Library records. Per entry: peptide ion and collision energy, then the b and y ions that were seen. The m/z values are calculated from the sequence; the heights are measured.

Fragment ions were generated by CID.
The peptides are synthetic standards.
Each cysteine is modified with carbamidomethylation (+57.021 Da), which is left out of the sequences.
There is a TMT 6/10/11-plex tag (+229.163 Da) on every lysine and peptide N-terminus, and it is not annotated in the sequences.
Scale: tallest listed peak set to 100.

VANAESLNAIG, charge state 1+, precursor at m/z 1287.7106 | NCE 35
- 400.276: 2 b2
- 514.319: 6 b3
- 585.356: 6 b4
- 714.398: 20 b5
- 801.430: 18 b6
- 914.514: 23 b7
- 1028.557: 38 b8
- 1099.594: 69 b9
- 1212.679: 100 b10

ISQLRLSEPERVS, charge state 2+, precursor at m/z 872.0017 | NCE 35
- 343.254: 5 b1
- 358.682: 1 y6++
- 361.219: 12 y3
- 402.198: 3 y7++
- 430.286: 4 b2
- 458.740: 4 y8++
- 470.811: 4 b6++
- 490.262: 4 y4
- 514.327: 3 b7++
- 558.345: 14 b3
- 578.848: 5 b8++
- 587.315: 58 y5
- 593.333: 9 y10++
- 627.374: 5 b9++
- 657.362: 4 y11++
- 671.429: 9 b4
- 691.896: 18 b10++
- 700.878: 5 y12++
- 716.357: 5 y6
- 769.946: 100 b11++
- 803.389: 9 y7
- 819.480: 65 b12++
- 827.530: 16 b5
- 916.473: 5 y8
- 940.614: 3 b6
- 1027.646: 7 b7
- 1072.575: 1 y9
- 1156.689: 64 b8
- 1185.659: 3 y10
- 1253.741: 1 b9
- 1382.784: 15 b10
- 1400.749: 4 y12

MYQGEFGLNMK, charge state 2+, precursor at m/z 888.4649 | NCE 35
- 361.211: 34 b1
- 376.276: 48 y1
- 507.316: 31 y2
- 524.274: 41 b2
- 621.359: 39 y3
- 626.831: 3 y9++
- 652.333: 52 b3
- 708.363: 3 y10++
- 709.354: 20 b4
- 734.443: 20 y4
- 791.465: 68 y5
- 838.397: 100 b5
- 938.533: 89 y6
- 985.465: 47 b6
- 1042.487: 27 b7
- 1067.576: 16 y7
- 1124.597: 84 y8
- 1155.571: 29 b8
- 1252.656: 34 y9
- 1269.614: 30 b9
- 1400.654: 22 b10
- 1415.719: 56 y10

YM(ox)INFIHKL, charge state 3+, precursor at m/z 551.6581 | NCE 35
- 313.713: 53 y3++
- 370.255: 10 y4++
- 393.234: 1 b1
- 443.789: 10 y5++
- 489.360: 50 y2
- 500.811: 3 y6++
- 540.269: 11 b2
- 582.807: 33 b7++
- 626.419: 100 y3
- 653.353: 6 b3
- 739.503: 14 y4
- 767.396: 26 b4
- 886.571: 3 y5
- 914.464: 32 b5
- 1027.548: 24 b6

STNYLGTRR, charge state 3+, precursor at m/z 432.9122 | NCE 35
- 166.114: 2 y2++
- 175.119: 48 y1
- 216.638: 1 y3++
- 245.148: 8 y4++
- 301.690: 14 y5++
- 317.202: 6 b1
- 331.220: 5 y2
- 383.222: 10 y6++
- 418.250: 84 b2
- 440.243: 2 y7++
- 489.289: 59 y4
- 490.767: 16 y8++
- 532.293: 99 b3
- 561.809: 100 b8++
- 602.373: 10 y5
- 695.356: 87 b4
- 808.440: 4 b5
- 865.462: 2 b6
- 966.509: 2 b7

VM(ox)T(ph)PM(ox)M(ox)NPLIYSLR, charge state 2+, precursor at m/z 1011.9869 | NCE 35
- 329.239: 11 b1
- 375.235: 5 y3
- 476.274: 5 b2
- 488.285: 2 y8++
- 538.298: 15 y4
- 635.320: 1 y10++
- 651.382: 9 y5
- 657.288: 17 b3
- 683.846: 10 y11++
- 754.341: 5 b4
- 764.466: 4 y6
- 774.354: 3 y12++
- 847.871: 5 y13++
- 861.519: 21 y7
- 901.376: 14 b5
- 975.562: 17 y8
- 1048.412: 4 b6
- 1122.598: 6 y9
- 1162.454: 7 b7
- 1259.507: 2 b8
- 1269.633: 2 y10
- 1366.686: 100 y11
- 1372.591: 3 b9
- 1485.675: 6 b10
- 1648.739: 5 b11
- 1694.735: 2 y13
- 1848.855: 3 b13